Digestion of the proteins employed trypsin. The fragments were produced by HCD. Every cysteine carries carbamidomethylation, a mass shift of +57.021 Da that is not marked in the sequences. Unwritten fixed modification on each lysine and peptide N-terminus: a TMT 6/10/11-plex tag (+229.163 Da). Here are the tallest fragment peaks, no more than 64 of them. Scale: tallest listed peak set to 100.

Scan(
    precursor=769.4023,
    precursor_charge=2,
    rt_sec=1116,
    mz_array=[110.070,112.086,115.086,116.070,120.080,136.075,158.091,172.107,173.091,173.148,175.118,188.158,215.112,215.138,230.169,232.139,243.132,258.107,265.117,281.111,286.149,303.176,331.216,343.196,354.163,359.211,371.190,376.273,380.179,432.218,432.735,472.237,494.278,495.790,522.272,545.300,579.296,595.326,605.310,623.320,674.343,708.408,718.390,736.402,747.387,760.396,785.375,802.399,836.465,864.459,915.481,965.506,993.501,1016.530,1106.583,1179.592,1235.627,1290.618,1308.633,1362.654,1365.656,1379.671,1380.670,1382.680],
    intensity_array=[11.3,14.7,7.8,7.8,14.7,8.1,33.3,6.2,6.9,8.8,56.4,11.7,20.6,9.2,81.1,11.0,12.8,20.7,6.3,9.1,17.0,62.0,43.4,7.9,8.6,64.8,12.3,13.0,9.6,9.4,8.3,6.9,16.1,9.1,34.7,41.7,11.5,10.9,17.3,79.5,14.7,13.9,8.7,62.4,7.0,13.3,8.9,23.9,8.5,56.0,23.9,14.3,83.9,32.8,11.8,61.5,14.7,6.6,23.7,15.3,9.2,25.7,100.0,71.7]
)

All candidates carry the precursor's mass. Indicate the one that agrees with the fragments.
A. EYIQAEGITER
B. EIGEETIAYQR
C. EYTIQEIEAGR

C
Match counts for b and y ions: 5 for A, 5 for B and 18 for C.

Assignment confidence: confident, 99%
Matched peaks: immonium R-NH3 112.09, immonium Y 136.08, y_1-NH3 158.09, y_1 175.12, y_2-NH3 215.11, int. TI 215.14, tag ion 230.17, y_2 232.14, int. EI 243.13, int. QE 258.11, int. YT 265.12, y_3-NH3 286.15, y_3 303.18, a_1 331.22, int. TIQ 343.20, b_1 359.21, int. IQE 371.19, y_4 432.22, int. TIQE 472.24, a_2 494.28, b_2 522.27, y_5 545.30, a_3 595.33, b_3-H2O 605.31, b_3 623.32, y_6 674.34, a_4 708.41, b_4-H2O 718.39, b_4 736.40, prec-H2O++ 760.40, y_7-NH3 785.38, y_7 802.40, a_5 836.47, b_5 864.46, y_8 915.48, a_6 965.51, b_6 993.50, y_9 1016.53, b_7 1106.58, y_10 1179.59, b_8 1235.63